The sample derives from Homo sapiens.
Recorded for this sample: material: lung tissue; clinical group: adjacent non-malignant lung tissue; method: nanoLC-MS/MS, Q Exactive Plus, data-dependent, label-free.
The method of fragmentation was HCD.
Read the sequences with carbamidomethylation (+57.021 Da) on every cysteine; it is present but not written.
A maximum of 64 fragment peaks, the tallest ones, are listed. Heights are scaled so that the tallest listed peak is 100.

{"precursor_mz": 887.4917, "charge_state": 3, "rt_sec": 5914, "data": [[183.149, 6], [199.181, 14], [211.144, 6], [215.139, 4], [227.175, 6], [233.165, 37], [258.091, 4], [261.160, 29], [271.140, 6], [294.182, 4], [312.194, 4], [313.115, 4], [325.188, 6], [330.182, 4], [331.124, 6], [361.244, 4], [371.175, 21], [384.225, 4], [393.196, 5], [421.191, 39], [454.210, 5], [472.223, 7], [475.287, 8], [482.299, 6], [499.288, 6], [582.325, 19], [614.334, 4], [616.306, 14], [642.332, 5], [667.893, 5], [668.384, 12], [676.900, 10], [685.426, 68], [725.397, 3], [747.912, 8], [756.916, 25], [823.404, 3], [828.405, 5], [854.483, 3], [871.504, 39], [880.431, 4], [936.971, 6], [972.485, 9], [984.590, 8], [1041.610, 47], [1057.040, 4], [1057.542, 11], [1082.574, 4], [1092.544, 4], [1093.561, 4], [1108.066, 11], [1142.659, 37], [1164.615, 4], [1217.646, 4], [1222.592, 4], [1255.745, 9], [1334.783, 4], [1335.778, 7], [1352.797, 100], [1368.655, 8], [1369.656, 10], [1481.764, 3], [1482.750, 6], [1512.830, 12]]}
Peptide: VSRGGM[+15.9949]RKFICPLTGLWPINTLK (0.90)
PTMs: oxidation on M6
Chemical formula: C120H198N34O30S2
Explained intensity: 73%
Organism: Homo sapiens
Order not shown by the fragments: V1-I10, P18-I19, T21-K23
Assigned peaks:
mz,ion
183.149,PL-CO internal
211.144,PL internal
215.139,LT internal
233.165,FI-CO internal
258.091,CP internal
261.160,FI internal
294.182,PLT-H2O internal
312.194,PLT internal
325.188,PIN internal
361.244,y3
371.175,ICP internal
421.191,FIC internal
472.223,CPLT internal
475.287,y4
482.299,PLTGL internal
667.893,y12-H2O^2
668.384,y12-NH3^2
676.900,y12^2
685.426,y6
747.912,y13-H2O^2
756.916,y13^2
854.483,y7-NH3
871.504,y7
984.590,y8
1041.610,y9
1142.659,y10
1255.745,y11
1334.783,y12-H2O
1335.778,y12-NH3
1352.797,y12
1512.830,y13